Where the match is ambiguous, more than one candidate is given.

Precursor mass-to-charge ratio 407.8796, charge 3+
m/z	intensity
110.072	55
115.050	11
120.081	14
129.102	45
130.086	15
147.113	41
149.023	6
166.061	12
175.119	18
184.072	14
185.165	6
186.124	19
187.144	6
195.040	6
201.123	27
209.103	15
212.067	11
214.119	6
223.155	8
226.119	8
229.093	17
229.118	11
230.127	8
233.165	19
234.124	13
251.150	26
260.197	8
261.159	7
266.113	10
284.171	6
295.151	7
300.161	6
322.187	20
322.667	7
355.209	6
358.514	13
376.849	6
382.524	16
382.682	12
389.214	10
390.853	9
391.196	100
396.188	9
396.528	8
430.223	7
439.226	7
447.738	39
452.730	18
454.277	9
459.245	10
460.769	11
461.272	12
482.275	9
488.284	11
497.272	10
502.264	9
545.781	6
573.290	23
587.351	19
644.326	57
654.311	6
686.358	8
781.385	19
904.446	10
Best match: NNVLHANHFR
Chance of being right: 99%
PTMs: none
Precursor error: +0.6 ppm
Intensity explained: 51%
Cleavages seen: 8 of 9
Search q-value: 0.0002
Protein: 60S ribosomal protein L13 (A0A0F7SPD5)
Species: Phaffia rhodozyma
Neutral mass: 1220.617 Da
Fragment assignments:
175.119 → y1
322.187 → y2
459.245 → y3
230.127 → y3++
573.290 → y4
644.326 → y5
322.667 → y5++
781.385 → y6
391.196 → y6++
447.738 → y7++
497.272 → y8++
229.093 → b2
382.682 → y6-NH3++
439.226 → y7-NH3++
545.781 → y9-NH3++
212.067 → b2-NH3
186.124 → internal-NV-CO
209.103 → internal-HA
214.119 → internal-NV
223.155 → internal-LH-CO
251.150 → internal-LH
110.072 → imm(H)
120.081 → imm(F)

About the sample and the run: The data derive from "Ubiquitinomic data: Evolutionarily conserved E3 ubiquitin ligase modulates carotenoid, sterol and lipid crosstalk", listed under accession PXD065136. The sample under study is from Phaffia rhodozyma. Conditions of this sample: strain: CBS 6938; genotype: wild type; material: cells; time: 12 h culture; extract: K-ε-GG ubiquitin remnant peptide enrichment. Protein digestion was performed with trypsin. MS/MS on Q Exactive HF-X, fragmentation by HCD.